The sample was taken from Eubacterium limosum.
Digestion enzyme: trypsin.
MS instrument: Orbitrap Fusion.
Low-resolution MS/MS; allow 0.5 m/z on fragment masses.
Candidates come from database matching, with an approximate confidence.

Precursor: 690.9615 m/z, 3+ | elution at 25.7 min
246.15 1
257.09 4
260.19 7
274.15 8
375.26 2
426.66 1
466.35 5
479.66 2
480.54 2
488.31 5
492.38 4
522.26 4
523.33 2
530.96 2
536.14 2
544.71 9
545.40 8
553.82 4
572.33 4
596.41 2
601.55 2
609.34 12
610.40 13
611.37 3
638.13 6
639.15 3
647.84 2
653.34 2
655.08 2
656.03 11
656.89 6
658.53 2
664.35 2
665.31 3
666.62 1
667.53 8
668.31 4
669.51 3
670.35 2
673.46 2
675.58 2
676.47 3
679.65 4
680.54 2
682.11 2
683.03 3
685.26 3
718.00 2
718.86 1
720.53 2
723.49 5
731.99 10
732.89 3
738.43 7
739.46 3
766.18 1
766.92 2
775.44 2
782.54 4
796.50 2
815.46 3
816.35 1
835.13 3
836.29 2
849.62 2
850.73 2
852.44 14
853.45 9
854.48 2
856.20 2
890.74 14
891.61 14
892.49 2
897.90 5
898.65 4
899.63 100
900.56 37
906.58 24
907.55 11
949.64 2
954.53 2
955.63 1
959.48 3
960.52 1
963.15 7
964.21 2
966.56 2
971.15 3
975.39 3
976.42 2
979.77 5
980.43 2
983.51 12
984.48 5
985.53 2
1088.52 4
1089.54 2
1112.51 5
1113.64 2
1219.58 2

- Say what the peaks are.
  260.19  y2 +IK
522.26  y4 +FD
609.34  y5 +S
738.43  y6 +E
852.44  y7 +N
983.51  y8 +M
492.38  y8++
1112.51  y9 +E
782.54  y12++ +C(cam)QY
899.63  y14++ +PH
274.15  b2 +IC(cam)
959.48  b7
1088.52  b8 +E
544.71  b8++
610.40  b9++ +M
731.99  b11++ +NE
775.44  b12++ +S
906.58  b14++ +FD
890.74  y14-H2O++ or y14-NH3++
523.33  y4 13C
739.46  y6 13C
853.45  y7 13C
960.52  b7 13C
984.48  y8 13C
1089.54  b8 13C
1113.64  y9 13C

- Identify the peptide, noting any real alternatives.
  {"IC(cam)PHC(cam)QYEMNESFDIK": "99%"}

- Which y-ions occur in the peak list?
  y2, y4, y5, y6, y7, y8, y9, y12 and y14.

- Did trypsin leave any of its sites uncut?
  No missed cleavages.

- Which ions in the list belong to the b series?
  b2, b7, b8, b9, b11, b12 and b14.